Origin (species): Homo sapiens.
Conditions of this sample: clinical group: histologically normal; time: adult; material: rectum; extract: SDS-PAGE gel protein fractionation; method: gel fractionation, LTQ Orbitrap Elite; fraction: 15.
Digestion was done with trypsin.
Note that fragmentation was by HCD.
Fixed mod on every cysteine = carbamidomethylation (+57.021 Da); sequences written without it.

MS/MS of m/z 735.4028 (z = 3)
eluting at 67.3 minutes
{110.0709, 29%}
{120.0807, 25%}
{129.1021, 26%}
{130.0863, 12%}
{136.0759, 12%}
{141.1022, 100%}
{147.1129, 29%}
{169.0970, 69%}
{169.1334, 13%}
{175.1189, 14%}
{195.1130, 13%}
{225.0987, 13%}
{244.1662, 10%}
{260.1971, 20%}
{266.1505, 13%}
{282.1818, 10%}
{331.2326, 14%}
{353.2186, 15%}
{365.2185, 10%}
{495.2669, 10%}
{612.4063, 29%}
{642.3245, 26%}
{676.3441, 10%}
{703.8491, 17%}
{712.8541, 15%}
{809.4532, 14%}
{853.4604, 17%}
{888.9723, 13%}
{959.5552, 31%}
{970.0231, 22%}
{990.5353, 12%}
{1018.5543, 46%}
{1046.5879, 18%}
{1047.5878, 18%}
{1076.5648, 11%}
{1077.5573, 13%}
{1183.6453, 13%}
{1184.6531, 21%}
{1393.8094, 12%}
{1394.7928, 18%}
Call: APPPVAYNPIHSPSYPLAALK isolated at M+1
Reliability: 85%
Other candidates: APPPVAYN[Deamidated]PIHSPSYPLAALK (confidence 5%)
A deamidated peptide is hard to tell from a heavier isotope of the unmodified one.
Modifications: none
Theoretical neutral mass: 2202.1837 Da
Explained intensity: 65%
From protein: Synaptopodin-2 (SYNPO2, Q9UMS6)
Location: 919-939
Organism: Homo sapiens
Order not shown by the fragments: A1-P2, P4-I10, P13-Y15, P16-A18
Assigned peaks (top candidate): 110.07 -> immonium H, 129.10 -> y1-H2O, 130.09 -> y1-NH3, 136.08 -> immonium Y, 141.10 -> a2, 147.11 -> y1, 169.10 -> b2, 195.11 -> int PP, 225.10 -> int HS, 260.20 -> y2, 266.15 -> b3, 282.18 -> int PLA, 331.23 -> y3, 353.22 -> int PLAA, 365.22 -> int PPVA, 612.41 -> y6, 642.32 -> int PPVAYN, 959.56 -> y9, 1046.59 -> y10, 1047.59 -> y10 M+1, 1183.65 -> y11, 1184.65 -> y11 M+1